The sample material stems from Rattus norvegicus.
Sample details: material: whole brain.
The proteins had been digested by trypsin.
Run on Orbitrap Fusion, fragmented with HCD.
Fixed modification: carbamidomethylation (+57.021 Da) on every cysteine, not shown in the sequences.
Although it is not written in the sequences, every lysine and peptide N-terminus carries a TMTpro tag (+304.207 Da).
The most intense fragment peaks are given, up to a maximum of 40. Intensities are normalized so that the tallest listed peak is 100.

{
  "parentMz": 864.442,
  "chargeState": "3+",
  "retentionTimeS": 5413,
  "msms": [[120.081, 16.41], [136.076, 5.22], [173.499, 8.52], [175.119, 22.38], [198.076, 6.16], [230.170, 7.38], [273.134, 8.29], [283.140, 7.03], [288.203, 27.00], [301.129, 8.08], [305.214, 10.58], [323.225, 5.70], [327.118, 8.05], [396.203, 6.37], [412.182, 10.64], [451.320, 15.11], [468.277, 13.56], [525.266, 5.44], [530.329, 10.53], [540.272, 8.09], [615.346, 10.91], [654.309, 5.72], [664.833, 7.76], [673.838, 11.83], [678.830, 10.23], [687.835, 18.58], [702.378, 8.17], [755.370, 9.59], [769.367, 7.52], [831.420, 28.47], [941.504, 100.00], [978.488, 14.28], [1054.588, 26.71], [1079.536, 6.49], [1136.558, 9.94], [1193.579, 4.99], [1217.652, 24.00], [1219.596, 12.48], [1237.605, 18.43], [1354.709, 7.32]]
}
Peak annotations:
175.119	y1
288.203	y2
530.329	y4
941.504	y8
1054.588	y9
1217.652	y10
1354.709	y11
468.277	b1
615.346	b2
702.378	b3
831.420	b4
978.488	b5
1079.536	b6
1136.558	b7
1237.605	b8
687.835	b9++
769.367	b10++
1219.596	b8-H2O
678.830	b9-H2O++
273.134	internal HY-CO
283.140	internal PNA
301.129	internal HY
412.182	internal PNAE
525.266	internal PNAEL
654.309	internal PNAELE
120.081	imm(F)
136.076	imm(Y)
305.214	intact tag
Best candidate: YFSEFTGTHYIPNAELEIR
Confidence: 0.99
Chemical formula: C114[13C]7H176N26[15N]2O35; Matched intensity: 82%; Source protein: F-box only protein 21 (Predicted) (Fbxo21, A6J1M6); Residues: 590-608; Order not shown by the fragments: P12-E15, L16-E17